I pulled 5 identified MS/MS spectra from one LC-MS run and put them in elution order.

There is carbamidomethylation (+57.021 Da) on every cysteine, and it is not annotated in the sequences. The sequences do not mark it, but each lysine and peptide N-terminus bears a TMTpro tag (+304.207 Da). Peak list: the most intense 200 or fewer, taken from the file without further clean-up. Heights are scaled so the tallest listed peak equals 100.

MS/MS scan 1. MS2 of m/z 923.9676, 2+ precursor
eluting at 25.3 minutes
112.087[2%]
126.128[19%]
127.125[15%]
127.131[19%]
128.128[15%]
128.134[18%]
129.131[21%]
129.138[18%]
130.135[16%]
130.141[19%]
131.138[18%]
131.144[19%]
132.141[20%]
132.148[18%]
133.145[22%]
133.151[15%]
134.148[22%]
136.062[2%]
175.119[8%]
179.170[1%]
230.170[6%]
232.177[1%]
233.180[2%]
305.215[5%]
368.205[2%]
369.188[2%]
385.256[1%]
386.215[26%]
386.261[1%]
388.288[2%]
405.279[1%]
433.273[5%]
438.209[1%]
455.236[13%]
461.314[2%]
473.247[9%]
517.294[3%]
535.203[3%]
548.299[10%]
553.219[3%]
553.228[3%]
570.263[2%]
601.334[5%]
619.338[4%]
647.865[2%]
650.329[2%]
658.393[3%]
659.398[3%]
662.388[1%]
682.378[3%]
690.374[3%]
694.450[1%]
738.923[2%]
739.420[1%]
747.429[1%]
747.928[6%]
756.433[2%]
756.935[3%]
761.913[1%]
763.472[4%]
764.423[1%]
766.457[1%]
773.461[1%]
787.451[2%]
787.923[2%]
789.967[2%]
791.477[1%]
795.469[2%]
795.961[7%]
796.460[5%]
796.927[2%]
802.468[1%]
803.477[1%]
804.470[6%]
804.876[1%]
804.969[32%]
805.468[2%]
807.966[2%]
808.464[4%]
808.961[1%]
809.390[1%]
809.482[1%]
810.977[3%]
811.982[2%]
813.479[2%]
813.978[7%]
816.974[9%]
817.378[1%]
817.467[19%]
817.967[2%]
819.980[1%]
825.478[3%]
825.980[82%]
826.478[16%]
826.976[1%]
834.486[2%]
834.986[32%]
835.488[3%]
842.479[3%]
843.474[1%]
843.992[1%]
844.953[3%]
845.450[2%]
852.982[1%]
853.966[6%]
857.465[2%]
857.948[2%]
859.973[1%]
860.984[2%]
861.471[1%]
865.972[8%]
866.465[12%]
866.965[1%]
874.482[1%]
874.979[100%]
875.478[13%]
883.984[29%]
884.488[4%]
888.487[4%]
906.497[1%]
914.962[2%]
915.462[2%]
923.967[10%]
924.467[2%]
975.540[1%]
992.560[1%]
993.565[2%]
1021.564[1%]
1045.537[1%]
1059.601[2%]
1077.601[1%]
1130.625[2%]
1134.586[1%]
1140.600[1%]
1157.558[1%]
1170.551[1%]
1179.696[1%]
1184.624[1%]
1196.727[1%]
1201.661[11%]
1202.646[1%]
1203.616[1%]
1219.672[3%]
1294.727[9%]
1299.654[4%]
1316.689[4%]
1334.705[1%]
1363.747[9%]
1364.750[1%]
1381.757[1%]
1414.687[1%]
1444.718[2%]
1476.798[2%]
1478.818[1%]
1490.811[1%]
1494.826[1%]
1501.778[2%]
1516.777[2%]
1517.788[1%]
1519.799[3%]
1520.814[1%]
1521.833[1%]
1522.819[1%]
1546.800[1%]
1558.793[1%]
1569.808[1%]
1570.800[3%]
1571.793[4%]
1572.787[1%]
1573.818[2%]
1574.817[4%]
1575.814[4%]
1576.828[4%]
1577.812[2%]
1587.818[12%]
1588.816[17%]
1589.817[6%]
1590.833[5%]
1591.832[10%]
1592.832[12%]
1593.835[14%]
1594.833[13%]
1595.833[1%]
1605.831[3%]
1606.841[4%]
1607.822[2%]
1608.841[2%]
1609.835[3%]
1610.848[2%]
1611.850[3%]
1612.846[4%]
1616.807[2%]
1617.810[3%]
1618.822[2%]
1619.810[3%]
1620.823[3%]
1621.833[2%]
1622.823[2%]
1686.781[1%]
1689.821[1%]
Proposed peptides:
- QDAAGKDS[Phospho]PNR: 99%
Chemical formula: C61[13C]14H126N19[15N]4O28P; Residues the ladder does not order: G5-K6, P9-N10
Explained peaks: 112.087: Imm-R-NH3; 126.128: reporter; 127.125: reporter; 127.131: reporter; 128.128: reporter; 128.134: reporter; 129.131: reporter; 129.138: reporter; 130.135: reporter; 130.141: reporter; 131.138: reporter; 131.144: reporter; 132.141: reporter; 132.148: reporter; 133.145: reporter; 133.151: reporter; 134.148: reporter; 175.119: y1+; 305.215: whole tag; 368.205: y3-H2O+; 369.188: y3-NH3+; 386.215: y3+; 405.279: a1+; 433.273: b1+; 455.236: y4-H3PO4+; 535.203: y4-H2O+; 548.299: b2+; 553.219: y4+; 570.263: y5-H3PO4+; 619.338: b3+; 647.865: b7++; 650.329: y9++; 682.378: b8-H3PO4++; 690.374: b4+; 787.923: b10-H3PO4++; 874.979: precursor-H3PO4++; 875.478: precursor-H3PO4++ isotope; 914.962: precursor-H2O++; 915.462: precursor-H2O++ isotope; 923.967: precursor++; 924.467: precursor++ isotope; 1130.625: y8-H3PO4+; 1157.558: y7+; 1179.696: b6+; 1201.661: y9-H3PO4+; 1294.727: b7+; 1316.689: y10-H3PO4+; 1363.747: b8-H3PO4+; 1364.750: b8-H3PO4+ isotope

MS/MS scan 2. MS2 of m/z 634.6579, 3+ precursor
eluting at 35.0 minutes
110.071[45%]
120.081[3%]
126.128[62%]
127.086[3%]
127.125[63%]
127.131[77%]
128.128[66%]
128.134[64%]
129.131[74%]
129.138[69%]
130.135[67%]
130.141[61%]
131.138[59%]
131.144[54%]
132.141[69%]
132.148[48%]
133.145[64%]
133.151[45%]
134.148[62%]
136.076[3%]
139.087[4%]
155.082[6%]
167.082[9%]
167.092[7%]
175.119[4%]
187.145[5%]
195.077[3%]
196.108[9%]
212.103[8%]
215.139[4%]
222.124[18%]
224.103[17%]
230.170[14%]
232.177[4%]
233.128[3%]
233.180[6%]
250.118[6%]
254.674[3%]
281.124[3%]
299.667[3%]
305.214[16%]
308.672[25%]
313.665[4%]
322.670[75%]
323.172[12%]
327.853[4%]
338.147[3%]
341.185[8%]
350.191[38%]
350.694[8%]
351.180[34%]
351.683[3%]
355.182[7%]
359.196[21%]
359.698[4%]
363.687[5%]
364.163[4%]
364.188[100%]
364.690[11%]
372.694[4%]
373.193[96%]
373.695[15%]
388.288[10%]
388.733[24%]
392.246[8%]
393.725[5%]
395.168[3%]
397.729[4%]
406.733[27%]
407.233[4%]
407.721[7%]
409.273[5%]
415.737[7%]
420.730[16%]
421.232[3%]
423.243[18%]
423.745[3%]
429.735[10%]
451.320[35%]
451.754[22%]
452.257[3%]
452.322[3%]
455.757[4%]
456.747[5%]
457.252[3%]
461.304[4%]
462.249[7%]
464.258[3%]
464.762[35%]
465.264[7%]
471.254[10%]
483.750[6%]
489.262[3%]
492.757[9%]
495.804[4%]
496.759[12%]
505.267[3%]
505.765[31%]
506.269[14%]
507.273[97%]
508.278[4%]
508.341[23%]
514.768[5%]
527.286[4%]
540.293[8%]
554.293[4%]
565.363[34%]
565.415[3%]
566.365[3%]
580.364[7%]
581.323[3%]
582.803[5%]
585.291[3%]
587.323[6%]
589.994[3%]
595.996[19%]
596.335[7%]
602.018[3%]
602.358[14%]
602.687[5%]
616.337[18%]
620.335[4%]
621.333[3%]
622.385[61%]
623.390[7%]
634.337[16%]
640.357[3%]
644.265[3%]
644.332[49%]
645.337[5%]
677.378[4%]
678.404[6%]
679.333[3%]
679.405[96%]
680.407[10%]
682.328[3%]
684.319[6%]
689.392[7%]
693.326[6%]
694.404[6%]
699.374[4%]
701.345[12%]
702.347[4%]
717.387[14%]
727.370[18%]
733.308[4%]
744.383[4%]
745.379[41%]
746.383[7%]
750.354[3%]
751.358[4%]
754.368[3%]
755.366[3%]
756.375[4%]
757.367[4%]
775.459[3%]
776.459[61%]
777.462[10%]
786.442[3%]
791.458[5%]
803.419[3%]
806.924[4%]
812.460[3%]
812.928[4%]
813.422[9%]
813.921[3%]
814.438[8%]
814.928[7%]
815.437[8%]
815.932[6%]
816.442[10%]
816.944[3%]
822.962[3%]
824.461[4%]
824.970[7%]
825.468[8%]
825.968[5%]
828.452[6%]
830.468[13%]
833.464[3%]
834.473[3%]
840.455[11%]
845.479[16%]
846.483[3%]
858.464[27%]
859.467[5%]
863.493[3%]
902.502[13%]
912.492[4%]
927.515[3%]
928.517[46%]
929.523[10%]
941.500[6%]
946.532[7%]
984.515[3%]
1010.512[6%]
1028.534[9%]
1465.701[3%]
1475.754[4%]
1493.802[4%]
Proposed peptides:
- SDHTLTS[Phospho]PGGGGK: 85%
- SDHTLT[Phospho]SPGGGGK: 10%
Chemical formula: C65[13C]14H131N18[15N]4O29P; Residues the ladder does not order: T6-S7
Explained peaks for the first candidate: 110.071: Imm-H; 126.128: reporter; 127.086: internal-PG-CO; 127.125: reporter; 127.131: reporter; 128.128: reporter; 128.134: reporter; 129.131: reporter; 129.138: reporter; 130.135: reporter; 130.141: reporter; 131.138: reporter; 131.144: reporter; 132.141: reporter; 132.148: reporter; 133.145: reporter; 133.151: reporter; 134.148: reporter; 155.082: internal-PG; 187.145: internal-TL-CO; 212.103: internal-PGG; 215.139: internal-TL; 254.674: y2++; 305.214: whole tag; 313.665: b3-H2O++; 322.670: b3++; 323.172: b3++ isotope; 364.188: b4-H2O++; 364.690: b4-H2O++ isotope; 373.193: b4++; 373.695: b4++ isotope; 388.733: y6++; 392.246: b1+; 420.730: b5-H2O++; 421.232: b5-H2O++ isotope; 423.243: y7-H3PO4++; 423.745: y7-H3PO4++ isotope; 429.735: b5++; 451.320: y1+; 452.322: y1+ isotope; 471.254: b6-H2O++; 489.262: b2-H2O+; 507.273: b2+; 508.278: b2+ isotope; 508.341: y2+; 514.768: b7-H3PO4++; 565.363: y3+; 566.365: y3+ isotope; 616.337: a3+; 622.385: y4+; 623.390: y4+ isotope; 644.332: b3+; 645.337: b3+ isotope; 679.405: y5+; 680.407: y5+ isotope; 717.387: a4+; 727.370: b4-H2O+; 745.379: b4+; 746.383: b4+ isotope; 776.459: y6+; 777.462: y6+ isotope; 830.468: a5+; 840.455: b5-H2O+; 845.479: y7-H3PO4+; 846.483: y7-H3PO4+ isotope; 858.464: b5+; 859.467: b5+ isotope; 941.500: b6-H2O+; 946.532: y8-H3PO4+; 1028.534: b7-H3PO4+

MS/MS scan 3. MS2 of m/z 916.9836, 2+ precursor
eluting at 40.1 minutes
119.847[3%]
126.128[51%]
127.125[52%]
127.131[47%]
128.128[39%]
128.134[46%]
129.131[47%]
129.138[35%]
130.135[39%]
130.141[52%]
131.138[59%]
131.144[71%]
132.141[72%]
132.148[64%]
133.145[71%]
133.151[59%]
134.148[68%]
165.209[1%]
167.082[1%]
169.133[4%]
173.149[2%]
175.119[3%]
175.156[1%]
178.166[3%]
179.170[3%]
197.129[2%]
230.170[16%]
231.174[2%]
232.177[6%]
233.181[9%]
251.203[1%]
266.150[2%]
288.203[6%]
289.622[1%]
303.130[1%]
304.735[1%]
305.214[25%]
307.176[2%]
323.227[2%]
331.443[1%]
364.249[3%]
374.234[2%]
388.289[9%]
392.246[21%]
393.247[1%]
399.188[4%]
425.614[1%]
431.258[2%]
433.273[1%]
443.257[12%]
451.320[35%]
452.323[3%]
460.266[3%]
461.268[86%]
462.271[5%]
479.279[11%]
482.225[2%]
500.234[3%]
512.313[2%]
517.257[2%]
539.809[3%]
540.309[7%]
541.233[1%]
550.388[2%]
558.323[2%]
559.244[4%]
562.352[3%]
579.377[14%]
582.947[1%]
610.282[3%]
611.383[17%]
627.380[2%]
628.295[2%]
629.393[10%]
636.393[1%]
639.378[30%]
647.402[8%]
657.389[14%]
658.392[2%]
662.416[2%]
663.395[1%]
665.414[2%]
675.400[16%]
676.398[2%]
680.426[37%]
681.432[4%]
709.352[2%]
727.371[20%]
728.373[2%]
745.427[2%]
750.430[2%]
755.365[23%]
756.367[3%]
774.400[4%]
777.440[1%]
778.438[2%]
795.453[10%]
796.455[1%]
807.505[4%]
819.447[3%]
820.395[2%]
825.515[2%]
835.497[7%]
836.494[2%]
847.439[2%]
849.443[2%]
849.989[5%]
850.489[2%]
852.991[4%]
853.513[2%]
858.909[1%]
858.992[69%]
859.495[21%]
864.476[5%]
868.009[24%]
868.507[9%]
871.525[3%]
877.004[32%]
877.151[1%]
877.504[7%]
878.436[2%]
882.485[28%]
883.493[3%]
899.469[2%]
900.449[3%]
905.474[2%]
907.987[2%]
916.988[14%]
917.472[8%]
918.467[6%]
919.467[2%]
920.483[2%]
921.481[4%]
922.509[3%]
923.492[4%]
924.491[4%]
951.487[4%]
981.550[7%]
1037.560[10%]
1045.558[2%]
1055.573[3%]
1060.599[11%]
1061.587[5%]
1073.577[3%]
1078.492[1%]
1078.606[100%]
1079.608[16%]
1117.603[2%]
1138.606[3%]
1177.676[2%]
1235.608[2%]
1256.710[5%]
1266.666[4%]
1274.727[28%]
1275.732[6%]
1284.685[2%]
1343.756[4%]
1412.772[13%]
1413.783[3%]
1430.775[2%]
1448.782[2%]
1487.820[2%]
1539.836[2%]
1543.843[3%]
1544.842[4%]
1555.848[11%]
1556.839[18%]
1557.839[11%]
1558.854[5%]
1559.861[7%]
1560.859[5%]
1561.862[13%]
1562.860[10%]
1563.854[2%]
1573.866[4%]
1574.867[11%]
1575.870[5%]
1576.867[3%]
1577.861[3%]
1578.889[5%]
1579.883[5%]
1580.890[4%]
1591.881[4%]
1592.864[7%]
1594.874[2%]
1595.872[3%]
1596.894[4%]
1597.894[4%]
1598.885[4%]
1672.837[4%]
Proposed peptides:
- SS[Phospho]PVPVSDTQK: 99%
Chemical formula: C64[13C]14H132N15[15N]4O28P; Residues the ladder does not order: none
Explained peaks: 126.128: reporter; 127.125: reporter; 127.131: reporter; 128.128: reporter; 128.134: reporter; 129.131: reporter; 129.138: reporter; 130.135: reporter; 130.141: reporter; 131.138: reporter; 131.144: reporter; 132.141: reporter; 132.148: reporter; 133.145: reporter; 133.151: reporter; 134.148: reporter; 169.133: internal-PV-CO; 197.129: internal-PV; 305.214: whole tag; 364.249: a1+; 392.246: b1+; 393.247: internal-PVPV; 399.188: internal-PVSD; 451.320: y1+; 452.323: y1+ isotope; 461.268: b2-H3PO4+; 462.271: b2-H3PO4+ isotope; 500.234: internal-PVSDT; 539.809: y7++; 541.233: b2-H2O+; 558.323: b3-H3PO4+; 559.244: b2+; 562.352: y2-NH3+; 579.377: y2+; 628.295: internal-PVSDTQ; 657.389: b4-H3PO4+; 658.392: b4-H3PO4+ isotope; 662.416: y3-H2O+; 663.395: y3-NH3+; 680.426: y3+; 681.432: y3+ isotope; 727.371: a4+; 728.373: a4+ isotope; 755.365: b4+; 756.367: b4+ isotope; 777.440: y4-H2O+; 795.453: y4+; 796.455: y4+ isotope; 853.513: b6-H3PO4+; 864.476: y5-H2O+; 882.485: y5+; 883.493: y5+ isotope; 907.987: precursor-H2O++; 916.988: precursor++; 923.492: a6+; 924.491: a6+ isotope; 951.487: b6+; 981.550: y6+; 1055.573: b8-H3PO4+; 1060.599: y7-H2O+; 1061.587: y7-NH3+; 1078.606: y7+; 1079.608: y7+ isotope; 1177.676: y8+; 1256.710: y9-H2O+; 1274.727: y9+; 1275.732: y9+ isotope; 1284.685: b10-H3PO4+; 1343.756: y10-H3PO4+

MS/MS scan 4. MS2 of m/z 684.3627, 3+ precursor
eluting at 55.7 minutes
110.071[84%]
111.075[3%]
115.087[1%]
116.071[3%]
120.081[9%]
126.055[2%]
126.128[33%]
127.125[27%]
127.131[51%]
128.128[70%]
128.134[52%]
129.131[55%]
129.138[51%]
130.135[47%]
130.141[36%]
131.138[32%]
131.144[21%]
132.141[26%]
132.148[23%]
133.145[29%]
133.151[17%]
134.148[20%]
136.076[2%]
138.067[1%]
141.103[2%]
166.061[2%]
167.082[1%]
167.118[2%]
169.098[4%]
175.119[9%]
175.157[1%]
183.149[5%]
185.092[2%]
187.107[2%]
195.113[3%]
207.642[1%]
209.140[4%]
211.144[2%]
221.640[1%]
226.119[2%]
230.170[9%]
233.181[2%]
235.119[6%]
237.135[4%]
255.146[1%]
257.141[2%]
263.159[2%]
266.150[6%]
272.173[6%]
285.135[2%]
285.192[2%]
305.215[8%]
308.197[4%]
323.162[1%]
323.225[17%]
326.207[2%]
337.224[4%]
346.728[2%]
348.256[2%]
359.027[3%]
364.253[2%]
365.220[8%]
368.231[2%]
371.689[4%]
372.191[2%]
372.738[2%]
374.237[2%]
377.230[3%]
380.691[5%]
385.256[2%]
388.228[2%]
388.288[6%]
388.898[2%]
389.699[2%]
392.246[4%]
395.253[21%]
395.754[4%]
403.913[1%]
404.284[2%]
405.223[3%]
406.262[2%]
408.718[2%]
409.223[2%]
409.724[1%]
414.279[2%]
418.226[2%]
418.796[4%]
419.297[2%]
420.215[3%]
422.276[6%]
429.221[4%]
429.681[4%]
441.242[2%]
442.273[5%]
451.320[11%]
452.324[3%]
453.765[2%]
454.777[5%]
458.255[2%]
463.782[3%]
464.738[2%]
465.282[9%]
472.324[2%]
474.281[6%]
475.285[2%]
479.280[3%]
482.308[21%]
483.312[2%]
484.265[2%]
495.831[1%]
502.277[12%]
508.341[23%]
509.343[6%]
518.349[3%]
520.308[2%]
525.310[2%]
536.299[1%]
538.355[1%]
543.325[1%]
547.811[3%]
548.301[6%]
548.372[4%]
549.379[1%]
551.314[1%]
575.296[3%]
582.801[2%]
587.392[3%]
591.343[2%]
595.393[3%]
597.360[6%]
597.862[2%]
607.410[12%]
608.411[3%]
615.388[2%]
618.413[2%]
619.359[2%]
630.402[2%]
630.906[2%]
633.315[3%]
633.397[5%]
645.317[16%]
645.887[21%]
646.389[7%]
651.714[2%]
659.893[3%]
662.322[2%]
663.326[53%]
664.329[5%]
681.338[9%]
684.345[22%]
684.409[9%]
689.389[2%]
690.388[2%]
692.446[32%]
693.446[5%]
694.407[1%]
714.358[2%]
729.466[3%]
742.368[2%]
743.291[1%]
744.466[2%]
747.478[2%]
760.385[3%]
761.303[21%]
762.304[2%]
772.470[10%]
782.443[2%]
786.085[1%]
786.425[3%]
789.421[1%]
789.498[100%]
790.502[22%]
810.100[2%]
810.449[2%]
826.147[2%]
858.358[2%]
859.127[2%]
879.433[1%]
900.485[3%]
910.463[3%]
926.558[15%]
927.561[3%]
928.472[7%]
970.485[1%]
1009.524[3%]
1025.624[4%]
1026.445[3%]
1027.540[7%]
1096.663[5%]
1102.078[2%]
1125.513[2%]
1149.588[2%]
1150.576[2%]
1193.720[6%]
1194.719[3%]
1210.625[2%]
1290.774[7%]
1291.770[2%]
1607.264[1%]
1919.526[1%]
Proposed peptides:
- SSS[Phospho]DPPAVHPPLPPLR: 95%
Chemical formula: C83[13C]7H145N22[15N]2O28P; Residues the ladder does not order: S3-D4, P14-L15
Explained peaks: 110.071: Imm-H; 111.075: Imm-H isotope; 126.128: reporter; 127.125: reporter; 127.131: reporter; 128.128: reporter; 128.134: reporter; 129.131: reporter; 129.138: reporter; 130.135: reporter; 130.141: reporter; 131.138: reporter; 131.144: reporter; 132.141: reporter; 132.148: reporter; 133.145: reporter; 133.151: reporter; 134.148: reporter; 141.103: internal-PA-CO; 167.118: internal-PP-CO; 169.098: internal-PA; 175.119: y1+; 183.149: internal-PL-CO; 195.113: internal-PP; 209.140: internal-VH-CO; 211.144: internal-PL; 235.119: internal-HP; 237.135: internal-VH; 266.150: internal-PPA; 305.215: whole tag; 308.197: internal-PPL; 346.728: y6++; 364.253: a1+; 365.220: internal-PPAV; 368.231: y3-NH3+; 385.256: y3+; 392.246: b1+; 395.253: y7++; 395.754: y7++ isotope; 405.223: internal-PAVH; 463.782: y8++; 465.282: y4-NH3+; 479.280: b2+; 482.308: y4+; 483.312: y4+ isotope; 502.277: internal-PPAVH; 548.301: b3-H3PO4+; 582.801: b9-H3PO4++; 595.393: y5+; 597.360: y11++; 597.862: y11++ isotope; 615.388: internal-PPLPPL; 645.887: y12++; 646.389: y12++ isotope; 663.326: b4-H3PO4+; 664.329: b4-H3PO4+ isotope; 692.446: y6+; 693.446: y6+ isotope; 743.291: b4-H2O+; 760.385: b5-H3PO4+; 761.303: b4+; 762.304: b4+ isotope; 772.470: y7-NH3+; 789.498: y7+; 790.502: y7+ isotope; 858.358: b5+; 926.558: y8+; 927.561: y8+ isotope; 928.472: b7-H3PO4+; 1025.624: y9+; 1026.445: b7+; 1027.540: b8-H3PO4+; 1096.663: y10+; 1125.513: b8+; 1193.720: y11+; 1194.719: y11+ isotope; 1290.774: y12+; 1291.770: y12+ isotope

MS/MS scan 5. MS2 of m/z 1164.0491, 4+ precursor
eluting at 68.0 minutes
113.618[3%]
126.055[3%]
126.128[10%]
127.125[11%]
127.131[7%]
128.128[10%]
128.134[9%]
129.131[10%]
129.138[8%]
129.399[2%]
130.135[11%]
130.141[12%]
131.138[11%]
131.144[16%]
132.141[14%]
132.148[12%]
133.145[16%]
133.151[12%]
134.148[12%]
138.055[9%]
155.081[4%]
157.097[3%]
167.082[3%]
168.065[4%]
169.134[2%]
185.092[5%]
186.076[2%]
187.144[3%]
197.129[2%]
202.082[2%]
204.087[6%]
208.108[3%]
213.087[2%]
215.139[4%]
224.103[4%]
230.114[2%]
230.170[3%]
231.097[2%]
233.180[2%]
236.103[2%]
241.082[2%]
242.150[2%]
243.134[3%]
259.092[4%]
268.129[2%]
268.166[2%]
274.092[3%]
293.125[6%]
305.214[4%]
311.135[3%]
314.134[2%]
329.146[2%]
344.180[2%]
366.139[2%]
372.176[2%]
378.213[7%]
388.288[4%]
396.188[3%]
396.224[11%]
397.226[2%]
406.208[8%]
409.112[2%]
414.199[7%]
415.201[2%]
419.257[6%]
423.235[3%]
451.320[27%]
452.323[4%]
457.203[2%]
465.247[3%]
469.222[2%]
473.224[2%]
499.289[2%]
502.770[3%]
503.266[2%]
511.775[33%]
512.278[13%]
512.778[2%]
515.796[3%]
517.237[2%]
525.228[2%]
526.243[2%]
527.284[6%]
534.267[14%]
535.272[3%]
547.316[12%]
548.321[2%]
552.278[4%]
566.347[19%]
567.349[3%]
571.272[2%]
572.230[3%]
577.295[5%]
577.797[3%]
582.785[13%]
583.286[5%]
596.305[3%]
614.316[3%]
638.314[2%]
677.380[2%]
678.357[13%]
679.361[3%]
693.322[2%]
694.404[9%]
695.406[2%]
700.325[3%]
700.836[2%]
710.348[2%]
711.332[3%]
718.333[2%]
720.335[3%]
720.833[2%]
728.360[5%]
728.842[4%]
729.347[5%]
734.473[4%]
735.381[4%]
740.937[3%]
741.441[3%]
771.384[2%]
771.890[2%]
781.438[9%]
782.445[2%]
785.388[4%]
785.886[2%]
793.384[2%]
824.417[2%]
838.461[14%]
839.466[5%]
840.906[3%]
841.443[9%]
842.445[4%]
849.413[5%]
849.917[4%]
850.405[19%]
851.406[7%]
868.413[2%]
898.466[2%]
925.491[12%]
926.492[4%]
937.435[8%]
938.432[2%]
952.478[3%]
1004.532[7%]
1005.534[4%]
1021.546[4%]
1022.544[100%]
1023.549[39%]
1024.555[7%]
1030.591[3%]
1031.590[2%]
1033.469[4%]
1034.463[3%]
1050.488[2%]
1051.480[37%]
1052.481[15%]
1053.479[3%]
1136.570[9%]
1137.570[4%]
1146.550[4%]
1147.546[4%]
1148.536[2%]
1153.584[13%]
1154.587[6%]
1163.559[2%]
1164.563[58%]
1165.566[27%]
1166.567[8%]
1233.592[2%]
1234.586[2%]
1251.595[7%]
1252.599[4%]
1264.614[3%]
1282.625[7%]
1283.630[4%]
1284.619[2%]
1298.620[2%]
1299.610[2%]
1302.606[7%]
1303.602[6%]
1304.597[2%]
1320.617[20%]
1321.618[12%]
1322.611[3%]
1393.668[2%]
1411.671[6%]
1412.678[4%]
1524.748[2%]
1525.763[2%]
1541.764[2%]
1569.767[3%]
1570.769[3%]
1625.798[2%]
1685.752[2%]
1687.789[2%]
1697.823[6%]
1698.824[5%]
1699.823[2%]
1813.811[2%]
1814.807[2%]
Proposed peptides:
- NQMGDSNISS[Phospho]PGLQPSTQLSNLGSTETLEEMPSGSQDK: 90%
Chemical formula: C176[13C]14H313N48[15N]4O76PS2; Residues the ladder does not order: I8-S9, S10-P11, G12-L13, P15-E26
Explained peaks: 126.128: reporter; 127.125: reporter; 127.131: reporter; 128.128: reporter; 128.134: reporter; 129.131: reporter; 129.138: reporter; 130.135: reporter; 130.141: reporter; 131.138: reporter; 131.144: reporter; 132.141: reporter; 132.148: reporter; 133.145: reporter; 133.151: reporter; 134.148: reporter; 155.081: internal-PG; 157.097: internal-PS-CO; 167.082: internal-PS-H2O; 185.092: internal-PS; 187.144: internal-TL-CO; 197.129: internal-TL-H2O; 202.082: internal-SN; 213.087: internal-TE-H2O; 215.139: internal-TL; 230.114: internal-TQ; 231.097: internal-TE; 241.082: internal-EE-H2O; 242.150: internal-LQ; 243.134: internal-LE; 259.092: internal-EE; 268.166: internal-PGL; 305.214: whole tag; 329.146: internal-PSGS; 344.180: internal-ETL; 372.176: internal-LEE; 396.224: internal-PGLQ; 397.226: internal-PGLQ isotope; 409.112: internal-SS[Phospho]PG; 414.199: internal-QPST; 415.201: internal-QPST isotope; 419.257: b1+; 451.320: y1+; 452.323: y1+ isotope; 457.203: internal-PSGSQ; 473.224: internal-ETLE; 502.770: y7-H2O++; 511.775: y7++; 512.278: y7++ isotope; 512.778: y7++ 2nd isotope; 527.284: internal-PSTQL; 547.316: b2+; 548.321: b2+ isotope; 566.347: y2+; 567.349: y2+ isotope; 572.230: internal-PSGSQD; 577.295: y8++; 577.797: y8++ isotope; 614.316: internal-PSTQLS; 677.380: y3-NH3+; 678.357: b3+; 679.361: b3+ isotope; 694.404: y3+; 695.406: y3+ isotope; 735.381: b4+; 781.438: y4+; 782.445: y4+ isotope; 838.461: y5+; 839.466: y5+ isotope; 850.405: b5+; 851.406: b5+ isotope; 925.491: y6+; 926.492: y6+ isotope; 937.435: b6+; 938.432: b6+ isotope; 1004.532: y7-H2O+; 1005.534: y7-H2O+ isotope; 1022.544: y7+; 1023.549: y7+ isotope; 1024.555: y7+ 2nd isotope; 1033.469: b7-H2O+; 1034.463: b7-H2O+ isotope; 1051.480: b7+; 1052.481: b7+ isotope; 1053.479: b7+ 2nd isotope; 1146.550: b8-H2O+; 1147.546: b8-NH3+; 1153.584: y8+; 1154.587: y8+ isotope; 1233.592: b9-H2O+; 1234.586: b9-H2O+ isotope; 1251.595: b9+; 1252.599: b9+ isotope; 1264.614: y9-H2O+; 1282.625: y9+; 1283.630: y9+ isotope; 1320.617: b10-H3PO4+; 1321.618: b10-H3PO4+ isotope; 1322.611: b10-H3PO4+ 2nd isotope; 1393.668: y10-H2O+; 1411.671: y10+; 1412.678: y10+ isotope; 1524.748: y11+; 1525.763: y11+ isotope; 1569.767: y27++; 1625.798: y12+; 1685.752: b13+; 1813.811: b14+; 1814.807: b14+ isotope

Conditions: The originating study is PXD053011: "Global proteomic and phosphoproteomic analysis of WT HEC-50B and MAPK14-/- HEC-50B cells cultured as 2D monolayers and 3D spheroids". The biological material was derived from Homo sapiens. The sample: strain: HEC-50B; material: cells; time: 12 days culture; extract: phosphopeptides (Fe-NTA enrichment); mixed conditions: wild type and MAPK14 knockout, 2D monolayer and 3D spheroid; fraction: 1. For digestion, trypsin was used. Spectra were acquired by HCD fragmentation; the instrument was Orbitrap Exploris 480.